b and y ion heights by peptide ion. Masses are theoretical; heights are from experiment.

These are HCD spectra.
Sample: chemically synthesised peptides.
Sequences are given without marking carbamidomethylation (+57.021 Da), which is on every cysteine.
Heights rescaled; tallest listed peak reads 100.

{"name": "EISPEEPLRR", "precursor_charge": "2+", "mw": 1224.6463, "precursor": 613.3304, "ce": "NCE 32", "peaks": {"175.119": [67, "y(1)"],"243.134": [26, "b(2)"],"330.166": [5, "b(3)"],"331.220": [2, "y(2)"],"335.703": [29, "y(5)++"],"400.225": [2, "y(6)++"],"448.751": [95, "y(7)++"],"492.267": [100, "y(8)++"],"541.357": [35, "y(4)"],"548.809": [84, "y(9)++"],"556.261": [2, "b(5)"],"670.399": [12, "y(5)"],"685.304": [4, "b(6)"],"799.442": [6, "y(6)"],"896.495": [27, "y(7)"],"983.527": [17, "y(8)"],"1051.542": [24, "b(9)"]}}

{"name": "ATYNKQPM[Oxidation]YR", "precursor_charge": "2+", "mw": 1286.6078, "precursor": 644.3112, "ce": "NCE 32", "peaks": {"173.092": [13, "b(2)"],"175.119": [8, "y(1)"],"336.155": [3, "b(3)"],"338.182": [3, "y(2)"],"419.716": [7, "y(6)++"],"450.198": [9, "b(4)"],"476.737": [14, "y(7)++"],"558.269": [21, "y(8)++"],"578.293": [4, "b(5)"],"582.270": [100, "y(4)"],"608.793": [15, "y(9)++"],"706.352": [23, "b(6)"],"710.329": [57, "y(5)"],"838.424": [22, "y(6)"],"952.467": [22, "y(7)"],"1115.530": [14, "y(8)"]}}

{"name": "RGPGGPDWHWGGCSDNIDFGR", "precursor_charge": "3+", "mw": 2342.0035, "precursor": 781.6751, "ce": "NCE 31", "peaks": {"175.119": [16, "y(1)"],"232.140": [7, "y(2)"],"379.209": [55, "y(3)"],"425.226": [6, "b(5)"],"480.725": [45, "b(9)++"],"494.236": [15, "y(4)"],"573.765": [14, "b(10)++"],"602.276": [16, "b(11)++"],"630.786": [7, "b(12)++"],"637.305": [100, "b(7)"],"692.291": [6, "y(12)++"],"710.802": [7, "b(13)++"],"721.363": [15, "y(6)"],"760.820": [10, "y(13)++"],"811.831": [5, "b(15)++"],"823.385": [52, "b(8)"],"836.390": [14, "y(7)"],"853.860": [16, "y(14)++"],"923.422": [12, "y(8)"],"960.443": [43, "b(9)"],"982.908": [16, "b(18)++"],"1083.452": [7, "y(9)"],"1140.474": [14, "y(10)"],"1197.495": [64, "y(11)"],"1383.575": [40, "y(12)"]}}

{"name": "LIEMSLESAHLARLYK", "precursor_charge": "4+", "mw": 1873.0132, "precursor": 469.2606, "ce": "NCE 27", "peaks": {"147.113": [17, "y(1)"],"227.175": [24, "b(2)"],"310.176": [2, "y(2)"],"353.542": [4, "y(9)+++"],"356.218": [6, "b(3)"],"434.251": [3, "y(11)+++"],"450.774": [11, "y(7)++"],"463.261": [13, "y(12)+++"],"486.293": [4, "y(8)++"],"487.258": [2, "b(4)"],"506.941": [6, "y(13)+++"],"529.809": [44, "y(9)++"],"574.291": [4, "b(5)"],"587.650": [3, "y(15)+++"],"594.330": [73, "y(10)++"],"650.398": [3, "y(5)"],"650.872": [33, "y(11)++"],"694.388": [100, "y(12)++"],"726.387": [15, "b(13)++"],"759.909": [32, "y(13)++"],"763.482": [5, "y(6)"],"824.430": [14, "y(14)++"],"900.541": [3, "y(7)"]}}

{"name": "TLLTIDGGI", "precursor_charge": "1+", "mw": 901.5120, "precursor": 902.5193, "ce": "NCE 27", "peaks": {"132.102": [3, "y(1)"],"189.123": [6, "y(2)"],"215.139": [100, "b(2)"],"246.145": [9, "y(3)"],"328.223": [57, "b(3)"],"361.172": [39, "y(4)"],"429.271": [92, "b(4)"],"474.256": [40, "y(5)"],"542.355": [18, "b(5)"],"575.304": [48, "y(6)"],"657.382": [20, "b(6)"],"688.388": [25, "y(7)"],"714.403": [4, "b(7)"],"771.425": [10, "b(8)"]}}

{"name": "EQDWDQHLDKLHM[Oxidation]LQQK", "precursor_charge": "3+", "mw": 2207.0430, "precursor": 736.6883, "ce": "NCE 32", "peaks": {"147.113": [100, "y(1)"],"258.108": [31, "b(2)"],"275.171": [25, "y(2)"],"400.708": [24, "y(6)++"],"403.230": [16, "y(3)"],"516.314": [24, "y(4)"],"521.297": [11, "y(8)++"],"578.811": [11, "y(9)++"],"663.349": [45, "y(5)"],"703.882": [49, "y(11)++"],"767.912": [23, "y(12)++"],"800.408": [52, "y(6)"],"825.425": [49, "y(13)++"],"903.417": [19, "b(14)++"],"913.492": [23, "y(7)"],"918.465": [30, "y(14)++"],"967.447": [24, "b(15)++"],"975.978": [70, "y(15)++"],"1041.587": [15, "y(8)"],"1156.614": [17, "y(9)"]}}

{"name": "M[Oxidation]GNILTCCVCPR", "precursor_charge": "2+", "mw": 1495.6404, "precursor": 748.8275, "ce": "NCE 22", "peaks": {"205.064": [14, "b(2)"],"272.172": [25, "y(2)"],"319.107": [23, "b(3)"],"432.191": [70, "b(4)"],"432.202": [70, "y(3)"],"545.275": [30, "b(5)"],"646.323": [7, "b(6)"],"691.301": [7, "y(5)"],"851.332": [42, "y(6)"],"952.380": [100, "y(7)"],"1065.453": [91, "b(9)"],"1065.464": [91, "y(8)"],"1178.548": [21, "y(9)"],"1225.483": [8, "b(10)"]}}

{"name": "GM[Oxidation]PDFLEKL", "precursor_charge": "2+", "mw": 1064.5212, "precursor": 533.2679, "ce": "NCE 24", "peaks": {"132.102": [2, "y(1)"],"205.064": [42, "b(2)"],"260.197": [3, "y(2)"],"389.239": [2, "y(3)"],"431.239": [25, "y(7)++"],"502.324": [1, "y(4)"],"504.757": [2, "y(8)++"],"649.392": [3, "y(5)"],"677.296": [1, "b(6)"],"764.419": [1, "y(6)"],"806.339": [3, "b(7)"],"861.472": [100, "y(7)"]}}

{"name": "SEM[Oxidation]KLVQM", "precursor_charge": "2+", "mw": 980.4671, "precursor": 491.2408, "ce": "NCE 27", "peaks": {"150.058": [71, "y(1)"],"217.082": [56, "b(2)"],"278.117": [35, "y(2)"],"303.152": [3, "b(5)++"],"352.686": [10, "b(6)++"],"364.117": [13, "b(3)"],"377.185": [5, "y(3)"],"416.715": [19, "b(7)++"],"447.725": [5, "y(7)++"],"492.212": [20, "b(4)"],"605.296": [50, "b(5)"],"618.364": [19, "y(5)"],"704.365": [100, "b(6)"],"765.400": [60, "y(6)"],"832.423": [33, "b(7)"]}}

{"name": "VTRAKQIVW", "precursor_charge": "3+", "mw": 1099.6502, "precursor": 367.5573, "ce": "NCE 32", "peaks": {"201.123": [9, "b(2)"],"205.097": [100, "y(1)"],"304.166": [7, "y(2)"],"342.711": [59, "b(6)++"],"357.224": [18, "b(3)"],"399.253": [16, "b(7)++"],"428.262": [8, "b(4)"],"556.357": [65, "b(5)"],"684.415": [73, "b(6)"],"797.499": [21, "b(7)"]}}

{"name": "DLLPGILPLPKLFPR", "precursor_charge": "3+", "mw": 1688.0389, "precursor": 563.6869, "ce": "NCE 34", "peaks": {"175.119": [34, "y(1)"],"229.118": [77, "b(2)"],"272.172": [8, "y(2)"],"342.202": [7, "b(3)"],"379.240": [15, "y(6)++"],"419.240": [8, "y(3)"],"484.308": [16, "y(8)++"],"532.324": [13, "y(4)"],"540.850": [13, "y(9)++"],"597.392": [6, "y(10)++"],"625.903": [11, "y(11)++"],"660.419": [8, "y(5)"],"674.429": [39, "y(12)++"],"757.472": [38, "y(6)"],"787.513": [4, "y(14)++"],"870.556": [6, "y(7)"],"967.609": [100, "y(8)"],"1080.693": [9, "y(9)"]}}

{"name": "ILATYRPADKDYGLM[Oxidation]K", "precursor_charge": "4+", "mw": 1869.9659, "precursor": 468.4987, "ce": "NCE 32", "peaks": {"147.113": [28, "y(1)"],"227.175": [41, "b(2)"],"294.148": [16, "y(2)"],"371.676": [2, "y(6)++"],"407.232": [5, "y(3)"],"435.723": [14, "y(7)++"],"464.254": [28, "y(4)"],"525.261": [28, "y(13)+++"],"548.940": [100, "y(14)+++"],"577.282": [11, "y(10)++"],"586.635": [30, "y(15)+++"],"627.317": [27, "y(5)"],"655.332": [10, "y(11)++"],"736.864": [33, "y(12)++"],"742.344": [30, "y(6)"],"787.388": [63, "y(13)++"],"789.420": [4, "b(14)++"],"822.906": [42, "y(14)++"],"870.439": [4, "y(7)"]}}